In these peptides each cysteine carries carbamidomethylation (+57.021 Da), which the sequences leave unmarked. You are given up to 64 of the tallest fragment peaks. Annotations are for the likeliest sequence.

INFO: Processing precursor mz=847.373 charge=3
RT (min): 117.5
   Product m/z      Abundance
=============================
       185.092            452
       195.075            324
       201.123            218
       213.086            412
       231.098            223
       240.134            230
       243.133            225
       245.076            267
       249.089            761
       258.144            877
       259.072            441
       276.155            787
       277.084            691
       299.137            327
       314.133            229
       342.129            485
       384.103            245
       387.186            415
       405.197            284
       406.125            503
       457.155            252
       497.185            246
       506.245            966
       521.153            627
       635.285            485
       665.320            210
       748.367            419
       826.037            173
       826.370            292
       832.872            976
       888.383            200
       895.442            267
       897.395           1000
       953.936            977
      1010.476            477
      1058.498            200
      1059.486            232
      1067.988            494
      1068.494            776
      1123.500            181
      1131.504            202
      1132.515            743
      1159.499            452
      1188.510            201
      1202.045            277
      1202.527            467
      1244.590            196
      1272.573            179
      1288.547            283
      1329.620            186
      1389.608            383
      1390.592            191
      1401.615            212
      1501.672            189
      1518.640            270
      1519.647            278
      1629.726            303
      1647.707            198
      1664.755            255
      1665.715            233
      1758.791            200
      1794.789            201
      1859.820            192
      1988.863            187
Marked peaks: 276.16 y(2) +EK; 405.20 y(3) +E; 506.25 y(4) +T; 635.29 y(5) +E; 748.37 y(6) +L; 895.44 y(7) +F; 1058.50 y(8) +Y; 1329.62 y(10) +RD; 665.32 y(10)²⁺; 1664.76 y(13) +GYD; 832.87 y(13)²⁺; 897.40 y(14)²⁺ +E; 953.94 y(15)²⁺ +L; 1010.48 y(16)²⁺ +L; 1067.99 y(17)²⁺ +D; 1132.52 y(18)²⁺ +E; 277.08 b(2) +M[+15.9949]E; 406.13 b(3) +E; 521.15 b(4) +D; 258.14 y(2)-H2O; 387.19 y(3)-H2O; 1647.71 y(13)-NH3; 888.38 y(14)-H2O²⁺; 1059.49 y(17)-NH3²⁺; 1123.50 y(18)-H2O²⁺; 213.09 b(2)-CH4SO; 259.07 b(2)-H2O; 342.13 b(3)-CH4SO; 457.16 b(4)-CH4SO; 249.09 a(2); 826.04 precursor-CH4SO³⁺; 231.10 internal ET; 243.13 internal LE; 245.08 internal ED; 826.37 precursor-CH4SO³⁺+i; 1068.49 y(17)²⁺+i
Assignment: M[+15.9949]EEDLLEGYDRDYFLETEEK (0.99)
Calculated monoisotopic mass: 2539.0948 Da; Bonds covered: 14 of 19; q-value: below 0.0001; Protein: Transmembrane protein 143 (MEDL_32206, A0A8S3SL11); Position in protein: 472-491; Precursor neutral mass: 2539.097 Da; Residues whose order the peaks leave open: M1-E2, G8-D10, R11-D12, E19-K20

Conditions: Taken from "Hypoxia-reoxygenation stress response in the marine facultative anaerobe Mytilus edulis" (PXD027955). The sample was prepared from Mytilus edulis. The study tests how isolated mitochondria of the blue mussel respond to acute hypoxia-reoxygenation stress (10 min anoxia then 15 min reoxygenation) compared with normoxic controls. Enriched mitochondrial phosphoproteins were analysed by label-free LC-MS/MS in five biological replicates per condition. Recorded for this sample: material: digestive gland mitochondria; extract: phosphoprotein enrichment; treatment: normoxic control. The digestion used trypsin. MS/MS acquired on Q Exactive.